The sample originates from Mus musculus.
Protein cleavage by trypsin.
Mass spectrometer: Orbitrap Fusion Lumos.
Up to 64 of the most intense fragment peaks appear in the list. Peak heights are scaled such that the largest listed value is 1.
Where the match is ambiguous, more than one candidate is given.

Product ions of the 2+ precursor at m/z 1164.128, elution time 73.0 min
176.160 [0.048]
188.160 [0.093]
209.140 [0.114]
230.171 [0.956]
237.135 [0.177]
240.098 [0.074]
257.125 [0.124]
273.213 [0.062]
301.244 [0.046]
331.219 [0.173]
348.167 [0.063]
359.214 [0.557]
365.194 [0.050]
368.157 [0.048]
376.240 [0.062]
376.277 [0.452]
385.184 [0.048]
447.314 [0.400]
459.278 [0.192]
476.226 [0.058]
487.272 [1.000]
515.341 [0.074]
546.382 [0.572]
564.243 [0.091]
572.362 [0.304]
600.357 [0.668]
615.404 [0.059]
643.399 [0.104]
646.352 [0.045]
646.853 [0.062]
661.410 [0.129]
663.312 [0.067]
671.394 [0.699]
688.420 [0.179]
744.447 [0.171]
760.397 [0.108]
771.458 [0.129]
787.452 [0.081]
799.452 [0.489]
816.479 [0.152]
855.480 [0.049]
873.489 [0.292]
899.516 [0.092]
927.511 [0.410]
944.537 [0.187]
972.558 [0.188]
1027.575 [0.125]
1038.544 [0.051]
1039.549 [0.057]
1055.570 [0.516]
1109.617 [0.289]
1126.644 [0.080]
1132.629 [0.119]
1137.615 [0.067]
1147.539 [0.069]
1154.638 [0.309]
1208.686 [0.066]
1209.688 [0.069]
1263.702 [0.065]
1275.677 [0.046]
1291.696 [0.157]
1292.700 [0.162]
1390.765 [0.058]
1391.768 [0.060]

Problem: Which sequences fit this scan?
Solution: [TMT6plex]-EQLAQQQVHVEM[Oxidation]DVAK[TMT6plex]
Assignment confidence: 99%

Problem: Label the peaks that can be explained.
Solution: b2 (487.272), cleaved tag (230.171), b4 (671.394), b3 (600.357), y3 (546.382), b1 (359.214), b7 (1055.570), b5 (799.452), y1 (376.277), b6 (927.511), y2 (447.314), b8 (1154.638), a3 (572.362), y6-CH4SO (873.489), y8-CH4SO (1109.617), a2 (459.278), y7-CH4SO (972.558), VH internal (237.135), a1 (331.219), y5-CH4SO (744.447), b9 iso1 (1292.700), b9 (1291.696), a5 (771.458), y4 (661.410), a7 (1027.575), QQ internal (257.125), VH-CO internal (209.140), y4-H2O (643.399), a6 (899.516), a8 (1126.644), y9-CH4SO iso1 (1209.688), b8-NH3 (1137.615), y9-CH4SO (1208.686), a9 (1263.702), b9^2+ iso1 (646.853), b10 iso1 (1391.768), b10 (1390.765), b7-NH3 iso1 (1039.549), b7-NH3 (1038.544), QVH internal (365.194), QQQ internal (385.184), b9^2+ (646.352)

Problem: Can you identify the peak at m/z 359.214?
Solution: m/z 359.214 represents b1, namely the first residue (E), charge 1+.

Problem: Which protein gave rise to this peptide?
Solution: Glial fibrillary acidic protein (Gfap, P03995), residues 210 to 225.

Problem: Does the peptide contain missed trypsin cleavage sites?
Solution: Zero.

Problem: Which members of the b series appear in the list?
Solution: b1, b2, b3, b4, b5, b6, b7, b8, b9 and b10.